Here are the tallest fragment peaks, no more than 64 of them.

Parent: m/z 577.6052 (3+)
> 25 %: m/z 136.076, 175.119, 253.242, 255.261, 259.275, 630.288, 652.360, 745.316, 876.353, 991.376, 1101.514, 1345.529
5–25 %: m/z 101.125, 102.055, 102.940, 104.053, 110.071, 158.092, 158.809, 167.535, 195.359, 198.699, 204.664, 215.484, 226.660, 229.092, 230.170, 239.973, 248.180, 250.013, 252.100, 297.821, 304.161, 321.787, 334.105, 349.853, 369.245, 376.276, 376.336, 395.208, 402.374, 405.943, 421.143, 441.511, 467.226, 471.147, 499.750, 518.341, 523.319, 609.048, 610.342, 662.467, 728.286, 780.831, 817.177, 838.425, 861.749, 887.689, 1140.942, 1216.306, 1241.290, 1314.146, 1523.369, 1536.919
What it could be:
1. (tmt)-RPGEADMDYYER (99%)
Molecular formula: C71[13C]4H112N19[15N]O25S
Protein match: Protein FAM221A (MGAL_10B027611, A0A8B6C4A0)
Protein's organism: Mytilus galloprovincialis
Neutral mass: 1729.794 Da
Residues the ladder does not order: P2-A5
Explained peaks:
m/z 102.055: imm. E
m/z 104.053: imm. M
m/z 136.076: imm. Y
m/z 158.092: y1-17
m/z 175.119: y1
m/z 230.170: cleaved tag
m/z 304.161: y2
m/z 467.226: y3
m/z 523.319: b3-17
m/z 630.288: y4
m/z 652.360: b4-17
m/z 728.286: y5-17
m/z 745.316: y5
m/z 838.425: b6-17
m/z 876.353: y6
m/z 991.376: y7
m/z 1101.514: b8
m/z 1345.529: y11

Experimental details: Species: Mytilus galloprovincialis. The sample: run type: fraction series; material: gills; mixed conditions: control, solvent control (acetone) and TDCPP 10 µg/L at 7 and 28 days; extract: high pH reversed-phase peptide fraction; fraction: fraction 1. Peptides were produced with trypsin as the protease. Spectra from LTQ Orbitrap Elite.